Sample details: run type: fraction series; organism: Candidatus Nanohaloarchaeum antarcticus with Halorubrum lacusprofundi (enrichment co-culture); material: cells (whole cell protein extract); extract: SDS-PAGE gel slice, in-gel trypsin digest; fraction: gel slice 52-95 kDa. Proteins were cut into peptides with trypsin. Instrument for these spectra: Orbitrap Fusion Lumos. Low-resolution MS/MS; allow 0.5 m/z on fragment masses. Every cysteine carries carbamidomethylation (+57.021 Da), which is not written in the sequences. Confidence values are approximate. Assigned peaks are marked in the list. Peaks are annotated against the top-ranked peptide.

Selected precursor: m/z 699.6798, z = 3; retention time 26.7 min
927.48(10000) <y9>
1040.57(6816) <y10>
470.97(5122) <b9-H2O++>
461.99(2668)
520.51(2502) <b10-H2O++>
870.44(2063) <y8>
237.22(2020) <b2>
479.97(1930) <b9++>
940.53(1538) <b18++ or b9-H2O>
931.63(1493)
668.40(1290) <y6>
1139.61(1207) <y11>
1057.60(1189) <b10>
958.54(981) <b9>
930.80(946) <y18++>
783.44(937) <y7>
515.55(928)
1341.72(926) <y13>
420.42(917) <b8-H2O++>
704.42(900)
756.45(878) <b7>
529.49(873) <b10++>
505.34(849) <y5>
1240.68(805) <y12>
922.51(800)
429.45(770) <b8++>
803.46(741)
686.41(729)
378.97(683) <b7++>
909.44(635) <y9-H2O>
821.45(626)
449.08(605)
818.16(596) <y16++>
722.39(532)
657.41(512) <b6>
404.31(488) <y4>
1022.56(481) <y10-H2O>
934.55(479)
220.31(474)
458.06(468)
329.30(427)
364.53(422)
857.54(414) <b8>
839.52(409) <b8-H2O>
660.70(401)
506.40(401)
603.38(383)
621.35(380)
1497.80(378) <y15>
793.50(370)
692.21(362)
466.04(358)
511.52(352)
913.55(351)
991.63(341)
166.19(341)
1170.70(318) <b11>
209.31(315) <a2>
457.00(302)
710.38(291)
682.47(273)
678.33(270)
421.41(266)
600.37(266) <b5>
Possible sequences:
* VHPEHGVTTVLGSDYTGEAK (secure)
Elemental formula: C91H141N25O32
Error: +0.1 ppm
Intensity explained: 74%
Cleavages seen: 14 of 19
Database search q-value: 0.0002
Observed mass: 2096.018 Da
Order not fixed by the main ion series: V1-H2, P3-E4, G17-K20